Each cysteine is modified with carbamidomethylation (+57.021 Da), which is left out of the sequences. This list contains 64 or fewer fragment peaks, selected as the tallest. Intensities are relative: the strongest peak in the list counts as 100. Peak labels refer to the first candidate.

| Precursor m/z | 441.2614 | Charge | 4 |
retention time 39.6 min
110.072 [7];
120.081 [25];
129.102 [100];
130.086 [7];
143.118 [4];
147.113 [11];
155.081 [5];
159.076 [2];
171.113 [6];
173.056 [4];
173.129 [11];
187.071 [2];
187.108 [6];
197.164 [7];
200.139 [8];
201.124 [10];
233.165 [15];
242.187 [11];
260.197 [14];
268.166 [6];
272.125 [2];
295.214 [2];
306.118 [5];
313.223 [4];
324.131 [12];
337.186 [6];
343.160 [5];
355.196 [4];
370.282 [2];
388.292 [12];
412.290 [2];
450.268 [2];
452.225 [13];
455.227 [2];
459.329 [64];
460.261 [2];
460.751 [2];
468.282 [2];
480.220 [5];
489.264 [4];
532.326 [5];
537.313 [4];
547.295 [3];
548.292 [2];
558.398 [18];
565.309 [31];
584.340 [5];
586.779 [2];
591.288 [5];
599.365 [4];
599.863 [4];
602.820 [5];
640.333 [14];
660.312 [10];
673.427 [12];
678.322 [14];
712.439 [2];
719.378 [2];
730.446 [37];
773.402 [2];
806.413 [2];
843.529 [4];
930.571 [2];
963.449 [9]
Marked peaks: 260.20 -> y2 +KL; 388.29 -> y3 +K; 459.33 -> y4 +A; 558.40 -> y5 +V; 673.43 -> y6 +D; 730.45 -> y7 +G; 843.53 -> y8 +I; 930.57 -> y9 +S; 599.37 -> y12++ +PGL; 242.19 -> b2 +IK; 565.31 -> b5 +GEH; 719.38 -> b7 +PG; 602.82 -> b12++; 370.28 -> y3-H2O; 712.44 -> y7-H2O; 547.30 -> b5-H2O; 537.31 -> a5; 268.17 -> internal-PGL; 272.13 -> internal-GDV; 306.12 -> internal-GEH-H2O; 324.13 -> internal-GEH; 343.16 -> internal-GDVA; 355.20 -> internal-PGLS; 452.23 -> internal-KGEH; 468.28 -> internal-PGLSI; 110.07 -> H immonium; 599.86 -> y12++ isotope
Peptide: IKGEHPGLSIGDVAKKL, 0.98
PTMs: none | Calculated monoisotopic mass: 1761.0149 Da | Precursor mass error: +0.9 ppm | Intensity explained: 47% | Neutral mass: 1761.016 Da | Order not shown by the fragments: I1-K2, G3-H5, P6-G7, K16-L17

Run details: Biological source: Homo sapiens. Fragmented using HCD.